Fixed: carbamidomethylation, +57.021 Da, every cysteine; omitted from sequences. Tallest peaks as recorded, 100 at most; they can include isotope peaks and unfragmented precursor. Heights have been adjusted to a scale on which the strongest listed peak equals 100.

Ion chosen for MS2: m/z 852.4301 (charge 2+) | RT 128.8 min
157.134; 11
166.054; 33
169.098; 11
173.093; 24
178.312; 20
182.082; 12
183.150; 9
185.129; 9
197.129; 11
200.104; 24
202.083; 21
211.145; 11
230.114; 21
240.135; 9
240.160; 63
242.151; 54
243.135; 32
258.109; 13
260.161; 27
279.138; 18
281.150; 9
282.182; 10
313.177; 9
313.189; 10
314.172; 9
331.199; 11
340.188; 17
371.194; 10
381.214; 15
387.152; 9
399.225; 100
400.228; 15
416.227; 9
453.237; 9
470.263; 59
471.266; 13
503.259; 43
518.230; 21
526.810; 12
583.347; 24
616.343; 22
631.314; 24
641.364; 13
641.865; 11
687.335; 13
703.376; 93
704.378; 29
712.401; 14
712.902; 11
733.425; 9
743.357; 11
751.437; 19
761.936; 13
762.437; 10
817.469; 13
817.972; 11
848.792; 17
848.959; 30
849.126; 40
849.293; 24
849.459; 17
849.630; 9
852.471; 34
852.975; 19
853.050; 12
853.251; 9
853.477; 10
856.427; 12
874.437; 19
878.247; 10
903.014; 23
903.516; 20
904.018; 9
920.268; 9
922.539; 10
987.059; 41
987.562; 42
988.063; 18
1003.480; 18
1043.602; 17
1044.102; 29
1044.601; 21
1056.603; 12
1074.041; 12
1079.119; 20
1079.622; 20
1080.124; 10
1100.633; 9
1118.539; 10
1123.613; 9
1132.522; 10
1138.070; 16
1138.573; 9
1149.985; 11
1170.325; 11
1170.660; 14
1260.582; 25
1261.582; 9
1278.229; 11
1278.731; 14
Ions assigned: 242.151 b(2), 243.135 y(2)-NH3, 260.161 y(2), 313.189 y(3)-H2O, 314.172 y(3)-NH3, 331.199 y(3), 371.194 b(3), 518.230 b(4), 631.314 b(5), 856.427 b(8)-H2O, 874.437 b(8), 1003.480 b(9), 1132.522 b(10), 1260.582 b(11), 1261.582 b(11) iso1
Suggested sequence: IQEM[+15.9949]IGSVEEQLAQL
Certainty: 99%
PTMs: oxidation on M4; Mass error: +0.5 ppm; Organism: Homo sapiens

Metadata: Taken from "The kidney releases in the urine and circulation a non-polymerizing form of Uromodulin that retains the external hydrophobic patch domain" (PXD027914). The sample material stems from Homo sapiens. Experimental condition: method: Orbitrap Fusion Lumos, chymotrypsin digest, EThcD. The enzyme used for digestion was chymotrypsin. The peptide ions were fragmented by HCD.